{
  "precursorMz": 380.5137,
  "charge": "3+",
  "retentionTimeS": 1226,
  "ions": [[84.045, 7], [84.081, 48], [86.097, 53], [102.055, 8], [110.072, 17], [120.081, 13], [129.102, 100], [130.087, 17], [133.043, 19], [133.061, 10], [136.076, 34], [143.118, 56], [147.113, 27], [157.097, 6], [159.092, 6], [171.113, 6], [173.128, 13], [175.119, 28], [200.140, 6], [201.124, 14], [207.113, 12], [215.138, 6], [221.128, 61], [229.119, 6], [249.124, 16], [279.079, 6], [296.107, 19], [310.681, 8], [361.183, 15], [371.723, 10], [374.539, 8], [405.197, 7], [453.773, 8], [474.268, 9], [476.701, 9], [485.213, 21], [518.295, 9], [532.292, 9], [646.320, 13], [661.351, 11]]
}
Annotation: imm(K-17) (84.081), imm(L/I) (86.097), imm(C(cam)) (133.043), imm(Y) (136.076), a2 (143.118), b2 (171.113), y1 (175.119), y6^2 (405.197), y7-17^2 (476.701), y7^2 (485.213), y4 (532.292), y5 (646.320)
Rank 1: GLC(cam)YNNKDR
Estimated confidence: 99%
PTMs: carbamidomethylation on C3 | Molecular formula: C46H74N16O16S | Mass error: +0.3 ppm | Bond coverage: 5 of 8 | Protein: Proteasome subunit beta (Esi_0208_0005, D7FQT3) | Protein positions: 105-113 | Protein's organism: Ectocarpus siliculosus | Precursor neutral mass: 1138.519 Da | Order not shown by the fragments: G1-L2, N6-D8

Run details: In terms of species, the sample is from Ectocarpus siliculosus. Recorded for this sample: strain: Ec32; material: histones from isolated nuclei; extract: acid-extracted histones, SDS-PAGE gel band, protease digest. Digestion protease: trypsin. Instrument used: Q Exactive HF-X. Fragmentation used: HCD.